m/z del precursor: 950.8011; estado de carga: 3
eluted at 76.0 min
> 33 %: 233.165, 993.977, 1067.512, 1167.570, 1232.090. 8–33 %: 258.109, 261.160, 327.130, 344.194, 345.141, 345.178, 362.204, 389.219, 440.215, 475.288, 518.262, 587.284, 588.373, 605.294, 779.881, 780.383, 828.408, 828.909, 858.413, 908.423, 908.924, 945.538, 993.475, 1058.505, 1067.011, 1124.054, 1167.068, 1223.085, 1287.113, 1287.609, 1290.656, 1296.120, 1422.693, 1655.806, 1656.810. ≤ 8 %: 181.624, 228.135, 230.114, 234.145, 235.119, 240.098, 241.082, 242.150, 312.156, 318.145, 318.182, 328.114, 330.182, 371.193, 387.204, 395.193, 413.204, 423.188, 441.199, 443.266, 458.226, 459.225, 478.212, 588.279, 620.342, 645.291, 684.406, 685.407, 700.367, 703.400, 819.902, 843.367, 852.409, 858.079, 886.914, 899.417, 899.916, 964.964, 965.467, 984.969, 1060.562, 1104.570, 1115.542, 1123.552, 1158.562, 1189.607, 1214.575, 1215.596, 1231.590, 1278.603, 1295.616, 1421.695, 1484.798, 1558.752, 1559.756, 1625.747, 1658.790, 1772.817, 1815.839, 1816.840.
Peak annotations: int QE-28 = 230.11, a2 = 233.17, y2 = 234.15, int PH = 235.12, int QE-18 = 240.10, int IQ = 242.15, int QE = 258.11, b2 = 261.16, int IFG = 318.18, int QES-18 = 327.13, y3-18 = 344.19, int QES = 345.14, y3-17 = 345.18, y3 = 362.20, int IQE = 371.19, b3 = 389.22, int IQES = 458.23, y4 = 475.29, int FGIC[Carbamidomethyl] = 478.21, b4 = 518.26, b5-18 = 587.28, y5 = 588.37, b5 = 605.29, b6-18 = 700.37, y6 = 703.40, y13^2 = 779.88, y13^2 13C = 780.38, y14-17^2 = 819.90, y14^2 = 828.41, y14^2 13C = 828.91, b15-18^2 = 886.91, y15-18^2 = 899.42, y15-17^2 = 899.92, y15^2 = 908.42, y15^2 13C = 908.92, y8 = 945.54, y16^2 = 964.96, y16^2 13C = 965.47, y17-17^2 = 984.97, y17^2 = 993.48, y18-17^2 = 1058.51, y9 = 1060.56, y18^2 = 1067.01, y19^2 = 1123.55, y20-17^2 = 1158.56, y20^2 = 1167.07, y10 = 1189.61, y21-17^2 = 1223.09, y21^2 = 1231.59, y22-17^2 = 1287.11, y22-17^2 13C = 1287.61, y11 = 1290.66, y22^2 = 1295.62, y12 = 1421.70, y12 13C = 1422.69, y13 = 1558.75, y13 13C = 1559.76, y14 = 1655.81, y14 13C = 1656.81, b15-18 = 1772.82, y15 = 1815.84, y15 13C = 1816.84
Peptide: FIQESIFGIC[Carbamidomethyl]PHMTEDNKDLIQSK
How sure: very strong
Elemental formula: C125H196N32O40S2 | Calculated monoisotopic mass: 2849.3728 Da | Precursor error: +3.0 ppm | Bond coverage: 20 of 23 | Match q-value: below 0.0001 | Residues the ladder does not order: F1-I2, N17-K18, S23-K24

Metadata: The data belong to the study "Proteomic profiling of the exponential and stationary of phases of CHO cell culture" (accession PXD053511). Organism(s): Cricetulus griseus. Conditions of this sample: strain: CHO-K1GS (non-antibody producing); material: cell pellet; medium: CD FortiCHO with 4 mM L-glutamine; treatment: cycloheximide before harvest; dose: 100 µg/ml for 5 min; time: 96 h (exponential phase). Enzyme used for proteolysis: trypsin. The mass spectrometer used was Orbitrap Eclipse, with HCD as the fragmentation method.